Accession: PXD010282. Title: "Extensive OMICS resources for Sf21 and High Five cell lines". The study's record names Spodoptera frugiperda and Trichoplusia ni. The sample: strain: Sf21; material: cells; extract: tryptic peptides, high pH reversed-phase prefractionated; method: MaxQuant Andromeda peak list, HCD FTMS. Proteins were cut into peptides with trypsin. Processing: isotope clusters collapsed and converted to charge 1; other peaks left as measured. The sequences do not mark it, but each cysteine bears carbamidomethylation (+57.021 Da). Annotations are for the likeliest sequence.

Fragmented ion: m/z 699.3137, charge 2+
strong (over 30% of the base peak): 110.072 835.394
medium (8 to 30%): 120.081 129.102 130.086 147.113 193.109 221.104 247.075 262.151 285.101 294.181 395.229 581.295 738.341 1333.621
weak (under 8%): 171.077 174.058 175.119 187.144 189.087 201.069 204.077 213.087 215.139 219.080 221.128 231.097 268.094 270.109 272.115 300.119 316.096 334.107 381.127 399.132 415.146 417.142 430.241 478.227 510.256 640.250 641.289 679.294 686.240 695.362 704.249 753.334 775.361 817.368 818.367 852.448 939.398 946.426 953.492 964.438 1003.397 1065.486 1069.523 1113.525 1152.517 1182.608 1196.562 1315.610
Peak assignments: 147.11 y1 | 294.18 y2 | 395.23 y3 | 510.26 y4 | 581.30 y5 | 852.45 y8 | 953.49 y9 | 1113.53 y10 | 285.10 b2 | 704.25 b6 | 1003.40 b9 | 129.10 y1-H2O | 130.09 y1-NH3 | 1196.56 y11-CH4SO | 221.10 b2-CH4SO | 640.25 b6-CH4SO | 686.24 b6-H2O | 753.33 b7-CH4SO | 939.40 b9-CH4SO | 417.14 a3 | 110.07 imm. H | 120.08 imm. F
Call: HM[+15.9949]CTSAIADTFK, probability 99%
Elemental formula: C58H92N16O20S2
Calculated monoisotopic mass: 1396.6115 Da
Mass error: +0.9 ppm
Explained intensity: 41%
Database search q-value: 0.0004
Neutral mass: 1396.613 Da